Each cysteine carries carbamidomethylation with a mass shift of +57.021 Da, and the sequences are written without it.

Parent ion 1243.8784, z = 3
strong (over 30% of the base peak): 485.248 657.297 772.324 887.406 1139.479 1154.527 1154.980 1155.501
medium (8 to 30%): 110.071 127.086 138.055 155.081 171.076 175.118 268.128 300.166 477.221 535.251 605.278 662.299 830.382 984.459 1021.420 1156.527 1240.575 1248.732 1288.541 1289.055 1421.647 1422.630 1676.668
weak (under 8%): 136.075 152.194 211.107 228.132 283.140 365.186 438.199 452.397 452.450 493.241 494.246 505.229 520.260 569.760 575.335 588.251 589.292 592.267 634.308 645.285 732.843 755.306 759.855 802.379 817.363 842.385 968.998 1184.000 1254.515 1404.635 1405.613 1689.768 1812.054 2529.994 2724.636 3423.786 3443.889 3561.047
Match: GPQGHQGPAGPP[Oxidation]GP[Oxidation]PGPP[Oxidation]GPP[Oxidation]GVSGGGYDFGYDGDFYR
Chance of being right: 20%
Competing matches: GPQGHQGPAGPP[Oxidation]GPP[Oxidation]GPP[Oxidation]GP[Oxidation]PGVSGGGYDFGYDGDFYR (20%); other (60%)
Measured neutral mass: 3728.613 Da
Peak labels (best match): 110.071 [imm. H] | 127.086 [a2] | 136.075 [imm. Y] | 155.081 [b2] | 171.076 [int(P[Oxidation]G)] | 175.118 [y1] | 211.107 [int(PP[Oxidation])] | 268.128 [int(GPP[Oxidation])] | 283.140 [b3] | 438.199 [int(P[Oxidation]GP[Oxidation]PG)] | 477.221 [b5] | 485.248 [y3] | 493.241 [int(PAGPP[Oxidation]G)] | 535.251 [int(PP[Oxidation]GP[Oxidation]PG)] | 588.251 [b6-NH3] | 605.278 [b6] | 657.297 [y5] | 662.299 [b7] | 755.306 [y6-NH3] | 759.855 [b17++] | 772.324 [y6] | 830.382 [b9] | 887.406 [b10] | 984.459 [b11] | 1021.420 [y19++] | 1139.479 [y9] | 1154.527 [b13] | 1154.980 [y22++] | 1254.515 [y10] | 1288.541 [y25++] | 1404.635 [b16-NH3] | 1421.647 [b16]

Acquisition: Origin (species): Homo sapiens. The sample: material: normal palmar fascia explant tissue; clinical group: normal (carpal tunnel surgery control). Proteolytic enzyme: trypsin. The instrument used was Q Exactive.